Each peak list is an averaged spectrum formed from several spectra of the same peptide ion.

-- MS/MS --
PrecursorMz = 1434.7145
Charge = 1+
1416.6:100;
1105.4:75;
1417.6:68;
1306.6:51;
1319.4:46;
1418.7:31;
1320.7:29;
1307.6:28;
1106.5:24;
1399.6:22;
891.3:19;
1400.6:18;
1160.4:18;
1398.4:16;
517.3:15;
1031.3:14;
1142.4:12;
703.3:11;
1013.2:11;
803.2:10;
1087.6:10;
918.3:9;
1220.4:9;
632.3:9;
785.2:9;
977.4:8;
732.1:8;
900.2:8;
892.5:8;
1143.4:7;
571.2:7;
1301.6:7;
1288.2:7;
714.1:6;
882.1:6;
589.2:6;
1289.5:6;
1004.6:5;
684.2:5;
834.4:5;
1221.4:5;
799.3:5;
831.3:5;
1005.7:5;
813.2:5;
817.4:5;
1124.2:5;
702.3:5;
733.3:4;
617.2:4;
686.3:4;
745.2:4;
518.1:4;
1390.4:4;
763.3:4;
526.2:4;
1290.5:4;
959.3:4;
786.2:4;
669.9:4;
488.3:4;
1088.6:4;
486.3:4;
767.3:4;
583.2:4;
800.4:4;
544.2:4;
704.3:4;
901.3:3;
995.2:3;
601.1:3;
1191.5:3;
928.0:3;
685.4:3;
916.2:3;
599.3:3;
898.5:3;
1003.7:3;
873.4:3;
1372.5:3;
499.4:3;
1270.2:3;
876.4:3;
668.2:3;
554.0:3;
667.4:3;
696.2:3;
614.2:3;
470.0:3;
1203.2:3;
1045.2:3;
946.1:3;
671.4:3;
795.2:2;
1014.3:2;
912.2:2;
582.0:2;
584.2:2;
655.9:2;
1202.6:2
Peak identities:
- 517.3: y4
- 632.3: y5 +D
- 703.3: y6 +A
- 891.3: y8 +GM
- 1105.4: y10 +TL
- 1220.4: y11 +D
- 1319.4: y12 +V
- 732.1: b7
- 803.2: b8 +A
- 918.3: b9 +D
- 1031.3: b10 +I
- 1160.4: b11 +E
- 785.2: b8-H2O
- 1013.2: b10-H2O
- 1142.4: b11-H2O
- 1416.6: precursor-H2O
- 704.3: y6 iso1
- 786.2: b8-H2O iso1
- 1014.3: b10-H2O iso1
- 1106.5: y10 iso1
- 1143.4: b11-H2O iso1
- 1221.4: y11 iso1
Sequences that fit:
* DVDTLGMADIEKK (confidence 99%)
Modifications: none | Calculated mass: 1433.7072 Da | Intensity explained: 44% | Stretches of unproven order: T4-L5, G6-M7

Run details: The sample is from Escherichia coli. Fragmentation mode: CID. Fragments were measured at unit resolution, so match them within 0.5 m/z.